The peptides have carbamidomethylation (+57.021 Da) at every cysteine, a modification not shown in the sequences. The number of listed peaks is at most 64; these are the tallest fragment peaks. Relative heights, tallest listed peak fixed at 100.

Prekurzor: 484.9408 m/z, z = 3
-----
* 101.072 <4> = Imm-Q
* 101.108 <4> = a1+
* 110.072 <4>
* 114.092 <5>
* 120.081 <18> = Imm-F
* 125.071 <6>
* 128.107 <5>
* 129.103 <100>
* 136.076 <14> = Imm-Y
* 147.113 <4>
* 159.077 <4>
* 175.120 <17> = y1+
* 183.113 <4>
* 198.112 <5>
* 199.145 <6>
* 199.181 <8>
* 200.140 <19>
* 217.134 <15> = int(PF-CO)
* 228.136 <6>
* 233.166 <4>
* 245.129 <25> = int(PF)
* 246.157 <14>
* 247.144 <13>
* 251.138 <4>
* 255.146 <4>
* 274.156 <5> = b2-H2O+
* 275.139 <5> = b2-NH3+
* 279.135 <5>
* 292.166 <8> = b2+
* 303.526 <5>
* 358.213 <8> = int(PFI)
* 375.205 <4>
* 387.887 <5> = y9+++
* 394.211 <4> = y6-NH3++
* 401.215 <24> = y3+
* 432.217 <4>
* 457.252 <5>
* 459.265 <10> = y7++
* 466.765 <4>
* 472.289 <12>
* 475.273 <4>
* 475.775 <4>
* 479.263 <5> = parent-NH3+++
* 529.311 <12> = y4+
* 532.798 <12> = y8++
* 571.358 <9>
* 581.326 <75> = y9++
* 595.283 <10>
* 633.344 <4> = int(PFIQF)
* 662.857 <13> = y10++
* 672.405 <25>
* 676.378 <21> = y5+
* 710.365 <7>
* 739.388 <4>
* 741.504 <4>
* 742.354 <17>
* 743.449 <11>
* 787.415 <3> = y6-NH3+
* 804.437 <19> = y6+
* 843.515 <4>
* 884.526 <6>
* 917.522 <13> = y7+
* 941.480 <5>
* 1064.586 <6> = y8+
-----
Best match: KYPFIQFKPER (99%)
Molecular formula: C71H105N17O16
Intensity explained: 49%
Backbone bonds with an ion: 9 of 10
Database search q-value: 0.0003
Protein: ATP-binding cassette domain-containing protein (KB449_04080, A0ABT6TBA8)
Protein positions: 303-313

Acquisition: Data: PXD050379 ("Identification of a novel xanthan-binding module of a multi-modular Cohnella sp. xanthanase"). Organism of origin: Cohnella sp. Culture supernatants in LDS buffer, short NuPAGE run, in-gel trypsin digestion; nanoLC C18 110 min gradient on Q Exactive HF-X, positive DDA HCD; MaxQuant LFQ. The proteins had been digested by trypsin. Fragmentation | HCD.